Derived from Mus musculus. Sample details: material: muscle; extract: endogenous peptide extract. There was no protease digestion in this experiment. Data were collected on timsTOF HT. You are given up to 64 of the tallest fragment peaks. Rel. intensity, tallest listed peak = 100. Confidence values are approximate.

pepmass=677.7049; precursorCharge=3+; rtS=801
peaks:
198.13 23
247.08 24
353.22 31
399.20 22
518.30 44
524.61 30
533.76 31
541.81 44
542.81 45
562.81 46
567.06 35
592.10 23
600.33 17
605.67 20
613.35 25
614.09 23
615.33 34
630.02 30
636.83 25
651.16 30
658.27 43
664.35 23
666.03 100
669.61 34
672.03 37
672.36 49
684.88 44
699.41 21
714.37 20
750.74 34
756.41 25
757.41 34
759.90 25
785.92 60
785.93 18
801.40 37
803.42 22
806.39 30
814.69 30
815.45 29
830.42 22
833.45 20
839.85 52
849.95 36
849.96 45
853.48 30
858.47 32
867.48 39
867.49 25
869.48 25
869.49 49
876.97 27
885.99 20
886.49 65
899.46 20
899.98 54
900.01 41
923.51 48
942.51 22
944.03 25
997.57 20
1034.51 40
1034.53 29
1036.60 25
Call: GQLKSGGQLKSGGPAFGQVKS
Confidence: very likely
Molecular formula: C88H147N27O28
Calculated mass: 2030.0909 Da
Precursor error: +1.0 ppm
Share of listed intensity explained: 26%
Backbone bonds with an ion: 9 of 20
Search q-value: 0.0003
Order not shown by the fragments: G1-Q2, L3-Q8, P14-F16, V19-S21
Interpreted peaks: {"y5": 518.30, "y8": 833.45, "y11": 1034.53, "y19++": 923.51, "b8": 756.41, "b9": 869.49, "b10": 997.57, "b11++": 542.81, "b16++": 757.41, "b17++": 785.92, "b18++": 849.95, "y8-H2O": 815.45, "y18-NH3++": 858.47, "b12-NH3++": 562.81, "parent-NH3+++": 672.03}